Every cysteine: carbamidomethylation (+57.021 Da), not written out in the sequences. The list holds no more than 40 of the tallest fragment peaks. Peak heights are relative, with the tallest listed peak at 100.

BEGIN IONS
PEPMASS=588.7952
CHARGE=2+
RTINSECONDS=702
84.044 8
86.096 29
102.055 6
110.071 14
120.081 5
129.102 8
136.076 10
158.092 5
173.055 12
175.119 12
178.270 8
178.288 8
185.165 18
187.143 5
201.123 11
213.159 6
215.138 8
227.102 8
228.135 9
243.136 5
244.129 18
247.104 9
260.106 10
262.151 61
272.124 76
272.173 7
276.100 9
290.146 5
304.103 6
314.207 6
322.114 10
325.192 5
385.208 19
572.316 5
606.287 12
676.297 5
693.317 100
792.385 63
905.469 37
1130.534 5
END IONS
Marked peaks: y1 +R (175.12), y2 +S (262.15), y5 +TQD (606.29), y6 +S (693.32), y7 +V (792.39), y8 +L (905.47), b2 +DG (173.06), b3 +V (272.12), b4 +L (385.21), y1-NH3 (158.09), a3 (244.13), internal VL-CO (185.17), internal VL (213.16), immonium Q-NH3 (84.04), immonium L/I (86.10)
Candidates:
1) DGVLVSTQDSR: 99%
Modified residues: none
Calculated monoisotopic mass: 1175.5782 Da
Error: -2.0 ppm
Matched intensity: 72%
Cleavages seen: 7 of 10
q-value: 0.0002
From protein: Roundabout homolog 1 (ROBO1, Q9Y6N7)
Location: 491-501
Taxon: Homo sapiens
Order not fixed by the main ion series: D1-G2, T7-D9

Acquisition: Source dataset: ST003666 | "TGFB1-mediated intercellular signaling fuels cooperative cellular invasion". The sample derives from Homo sapiens. Conditions of this sample: material: conditioned medium; strain: follower subpopulation. Protease used: trypsin. Fragmentation was carried out by HCD, with Thermo Orbitrap Fusion Lumos Tribrid as the instrument.